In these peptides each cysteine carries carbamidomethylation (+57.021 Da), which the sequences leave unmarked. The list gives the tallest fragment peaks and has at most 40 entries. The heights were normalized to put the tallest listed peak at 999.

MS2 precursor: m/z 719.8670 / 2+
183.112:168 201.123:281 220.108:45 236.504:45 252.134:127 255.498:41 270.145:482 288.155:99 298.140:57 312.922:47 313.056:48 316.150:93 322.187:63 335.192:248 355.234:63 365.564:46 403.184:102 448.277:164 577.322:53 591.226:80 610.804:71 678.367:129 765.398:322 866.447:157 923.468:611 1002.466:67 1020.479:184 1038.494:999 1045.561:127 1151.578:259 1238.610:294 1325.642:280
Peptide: ISSIDGTSTEISTK
Est. probability: 0.99
Modified residues: none | Chemical formula: C59H103N15O26 | Explained intensity: 86% | Bonds covered: 11 of 13 | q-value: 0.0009 | Organism: Chaetomium thermophilum | Neutral mass: 1437.719 Da
Annotated peaks:
183.112 b2-H2O
201.123 b2
270.145 b3-H2O
288.155 b3
298.140 internal-SID-H2O
316.150 internal-SID
335.192 y3
403.184 internal-SSID
448.277 y4
577.322 y5
610.804 y12-H2O++
678.367 y6
765.398 y7
866.447 y8
923.468 y9
1020.479 y10-H2O
1038.494 y10
1151.578 y11
1238.610 y12
1325.642 y13

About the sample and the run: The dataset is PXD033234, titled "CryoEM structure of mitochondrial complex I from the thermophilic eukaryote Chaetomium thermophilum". Sampled organism(s): Thermochaetoides thermophila. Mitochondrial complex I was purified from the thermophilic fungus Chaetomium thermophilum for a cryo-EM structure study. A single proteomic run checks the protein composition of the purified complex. Purified complex I reduced with TCEP, alkylated with IAA, digested on S-Trap, C18 desalted; nanoLC on 50 cm C18 column, 45 min gradient, Orbitrap Fusion Lumos data-dependent HCD. Proteins were proteolysed with trypsin. Instrument and fragmentation method: Orbitrap Fusion Lumos, HCD.